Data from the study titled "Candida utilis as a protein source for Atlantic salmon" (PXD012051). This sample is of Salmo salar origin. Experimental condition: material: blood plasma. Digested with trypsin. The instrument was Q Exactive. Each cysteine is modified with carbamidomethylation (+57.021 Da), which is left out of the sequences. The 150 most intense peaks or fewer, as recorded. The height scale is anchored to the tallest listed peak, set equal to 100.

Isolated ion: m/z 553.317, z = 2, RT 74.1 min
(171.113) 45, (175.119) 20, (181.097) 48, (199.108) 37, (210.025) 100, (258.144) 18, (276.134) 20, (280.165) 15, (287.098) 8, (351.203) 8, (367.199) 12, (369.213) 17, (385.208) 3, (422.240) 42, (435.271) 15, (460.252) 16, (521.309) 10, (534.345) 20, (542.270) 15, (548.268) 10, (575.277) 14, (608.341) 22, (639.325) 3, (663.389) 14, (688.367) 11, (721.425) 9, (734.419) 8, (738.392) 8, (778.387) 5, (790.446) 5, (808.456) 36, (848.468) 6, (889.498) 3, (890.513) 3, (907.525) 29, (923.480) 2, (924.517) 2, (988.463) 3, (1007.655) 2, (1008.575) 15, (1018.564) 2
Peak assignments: 171.113 [a2]; 181.097 [b2-18]; 199.108 [b2]; 258.144 [y2-17]; 276.134 [internal-FQ]; 280.165 [b3-18]; 367.199 [b4-18]; 385.208 [b4]; 422.240 [y3]; 521.309 [y4]; 608.341 [y5]; 721.425 [y6]; 790.446 [y7-18]; 808.456 [y7]; 907.525 [y8]; 1008.575 [y9]
Sequences that fit:
* PTVSLSVFQK, probability 0.99
Mods: none
Explained intensity: 54%
Bonds covered: 7 of 9
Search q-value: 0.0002
Organism: Salmo salar
Order not shown by the fragments: F8-K10